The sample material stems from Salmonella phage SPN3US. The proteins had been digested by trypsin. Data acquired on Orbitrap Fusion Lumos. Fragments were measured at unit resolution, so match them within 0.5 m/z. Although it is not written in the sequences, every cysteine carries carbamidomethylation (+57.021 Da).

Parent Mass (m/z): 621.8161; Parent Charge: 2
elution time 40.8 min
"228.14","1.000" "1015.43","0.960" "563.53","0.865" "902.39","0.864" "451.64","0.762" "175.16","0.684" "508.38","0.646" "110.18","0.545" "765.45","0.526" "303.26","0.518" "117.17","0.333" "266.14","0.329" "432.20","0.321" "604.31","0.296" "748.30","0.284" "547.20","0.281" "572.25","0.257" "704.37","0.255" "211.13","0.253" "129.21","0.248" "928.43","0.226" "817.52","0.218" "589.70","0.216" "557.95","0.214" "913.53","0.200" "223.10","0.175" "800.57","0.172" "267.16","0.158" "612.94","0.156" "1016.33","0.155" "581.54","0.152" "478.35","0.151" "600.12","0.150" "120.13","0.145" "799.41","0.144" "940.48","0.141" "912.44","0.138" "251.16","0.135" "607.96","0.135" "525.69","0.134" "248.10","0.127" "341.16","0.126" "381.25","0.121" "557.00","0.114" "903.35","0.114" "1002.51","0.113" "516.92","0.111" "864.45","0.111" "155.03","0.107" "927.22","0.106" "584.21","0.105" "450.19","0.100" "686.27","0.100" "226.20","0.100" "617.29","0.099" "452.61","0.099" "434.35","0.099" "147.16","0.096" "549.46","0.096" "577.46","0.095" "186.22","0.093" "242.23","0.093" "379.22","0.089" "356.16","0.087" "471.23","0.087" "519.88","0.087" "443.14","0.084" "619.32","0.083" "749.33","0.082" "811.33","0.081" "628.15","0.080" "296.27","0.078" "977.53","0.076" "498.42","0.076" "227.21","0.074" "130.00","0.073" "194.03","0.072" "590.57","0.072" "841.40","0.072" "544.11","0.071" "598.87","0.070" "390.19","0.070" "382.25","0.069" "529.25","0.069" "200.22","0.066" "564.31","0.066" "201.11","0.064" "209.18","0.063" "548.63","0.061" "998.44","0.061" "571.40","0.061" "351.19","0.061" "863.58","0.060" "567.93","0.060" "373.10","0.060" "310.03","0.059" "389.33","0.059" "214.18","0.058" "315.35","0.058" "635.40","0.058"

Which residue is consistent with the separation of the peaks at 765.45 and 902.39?
A gap of 136.94 fits histidine (H), residue mass 137.06.

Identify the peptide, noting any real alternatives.
VQLHW(diox)DEKR [highly likely, 90%]

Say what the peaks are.
ion	m/z
y1	175.16
y2	303.26
y3	432.20
y4	547.20
y5	765.45
y6	902.39
y6 2+	451.64
y7	1015.43
y7 2+	508.38
y8 2+	572.25
b2	228.14
b3	341.16
b4	478.35
b6	811.33
b7	940.48
y4-H2O	529.25
y5-NH3	748.30
y7-NH3	998.44
b2-NH3	211.13
a2	200.22
p-H2O 2+	612.94
imm. H	110.18
y5-NH3 isotope	749.33
y6 isotope	903.35
y7 isotope	1016.33

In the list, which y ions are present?
y1, y2, y3, y4, y5, y6, y7 and y8.

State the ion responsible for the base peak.
It is b2 at m/z 228.14: the first 2 residues (VQ), charge 1+.

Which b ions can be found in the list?
b2, b3, b4, b6 and b7.